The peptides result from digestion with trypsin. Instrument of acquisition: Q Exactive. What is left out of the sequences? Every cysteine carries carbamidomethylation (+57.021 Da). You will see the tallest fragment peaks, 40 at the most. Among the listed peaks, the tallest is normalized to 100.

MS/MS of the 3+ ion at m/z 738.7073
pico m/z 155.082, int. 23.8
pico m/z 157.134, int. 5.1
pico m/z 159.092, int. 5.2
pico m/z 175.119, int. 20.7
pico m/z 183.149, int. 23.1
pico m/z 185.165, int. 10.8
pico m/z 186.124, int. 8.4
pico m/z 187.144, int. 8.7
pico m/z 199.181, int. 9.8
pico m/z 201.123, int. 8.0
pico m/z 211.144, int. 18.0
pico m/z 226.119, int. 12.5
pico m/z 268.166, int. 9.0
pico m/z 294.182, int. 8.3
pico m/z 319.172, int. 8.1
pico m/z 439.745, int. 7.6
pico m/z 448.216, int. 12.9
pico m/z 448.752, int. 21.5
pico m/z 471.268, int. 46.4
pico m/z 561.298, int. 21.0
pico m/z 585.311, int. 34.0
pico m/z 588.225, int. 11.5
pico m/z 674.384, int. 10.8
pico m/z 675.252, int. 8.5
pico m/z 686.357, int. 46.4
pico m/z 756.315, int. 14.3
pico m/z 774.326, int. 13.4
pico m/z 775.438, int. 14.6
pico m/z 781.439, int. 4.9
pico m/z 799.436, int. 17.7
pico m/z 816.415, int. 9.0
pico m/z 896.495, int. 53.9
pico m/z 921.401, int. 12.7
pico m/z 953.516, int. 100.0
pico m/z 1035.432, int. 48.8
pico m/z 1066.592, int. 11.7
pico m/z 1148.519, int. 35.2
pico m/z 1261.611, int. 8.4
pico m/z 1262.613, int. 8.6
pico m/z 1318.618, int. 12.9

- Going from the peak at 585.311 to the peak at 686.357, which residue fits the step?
  Observed difference: 101.046. Matching residue: threonine (T). Residue mass: 101.048.

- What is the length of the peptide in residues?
  Length: 21 residues.

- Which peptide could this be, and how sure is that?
  DMGFHSVFNLLGPLTNPAGAR
Estimated probability: 99%

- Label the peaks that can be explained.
  155.082 [int(GP)]; 175.119 [y1]; 183.149 [int(PL-28)]; 211.144 [int(PL)]; 226.119 [int(PAG)]; 268.166 [int(LGP)]; 439.745 [y9-18(2+)]; 448.752 [y9(2+)]; 471.268 [y5]; 585.311 [y6]; 588.225 [b5]; 675.252 [b6]; 686.357 [y7]; 756.315 [b7-18]; 774.326 [b7]; 781.439 [y8-18]; 799.436 [y8]; 896.495 [y9]; 921.401 [b8]; 953.516 [y10]; 1035.432 [b9]; 1066.592 [y11]; 1148.519 [b10]; 1261.611 [b11]; 1262.613 [b11 iso1]; 1318.618 [b12]
Probably co-isolated: GLFGVRPGHTPFLSLMEPGALTLIESGR/4 at m/z 738.90, with 319.172 [y3]; 448.216 [y4]; 561.298 [y5]; 674.384 [y6]